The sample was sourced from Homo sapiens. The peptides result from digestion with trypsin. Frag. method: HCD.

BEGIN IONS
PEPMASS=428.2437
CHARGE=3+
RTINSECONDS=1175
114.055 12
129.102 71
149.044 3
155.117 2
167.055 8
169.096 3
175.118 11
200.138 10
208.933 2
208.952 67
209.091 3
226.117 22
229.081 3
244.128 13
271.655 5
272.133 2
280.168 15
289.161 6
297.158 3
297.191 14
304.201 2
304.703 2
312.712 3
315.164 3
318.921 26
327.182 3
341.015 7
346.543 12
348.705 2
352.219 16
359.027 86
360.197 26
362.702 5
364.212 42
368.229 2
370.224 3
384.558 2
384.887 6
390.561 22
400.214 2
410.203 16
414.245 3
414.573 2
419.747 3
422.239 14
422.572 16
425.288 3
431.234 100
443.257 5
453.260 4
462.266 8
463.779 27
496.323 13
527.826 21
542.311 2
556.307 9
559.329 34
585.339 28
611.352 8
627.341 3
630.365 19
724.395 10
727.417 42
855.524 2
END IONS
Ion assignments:
y4: 431.234
y7++: 364.212
y7: 727.417
y5: 559.329
y11++: 585.339
y9++: 463.779
y3: 360.197
y11+++: 390.561
y10++: 527.826
y6: 630.365
parent-NH3+++: 422.572
y10+++: 352.219
b4-H2O: 410.203
y5++: 280.168
internal AKP: 297.191
parent-H2O+++: 422.239
internal DK: 244.128
b1: 114.055
y1: 175.118
internal KA: 200.138
b7: 724.395
b5: 556.307
b9++: 462.266
y2: 289.161
internal DKAK: 443.257
y5-NH3++: 271.655
b7++: 362.702
b9-H2O++: 453.260
internal KAKP: 425.288
internal DKA: 315.164
internal PA: 169.096
b2: 229.081
y8-NH3++: 419.747
b6++: 327.182
y2-NH3: 272.133
internal AKPA: 368.229
Call: [+42.0106]-ADKAKPAKAANR
Confidence: 99%
Explained intensity: 61%
Backbone bonds with an ion: 10 of 11
Protein's organism: Homo sapiens
Neutral mass: 1281.709 Da
Order taken from the database: A4-K5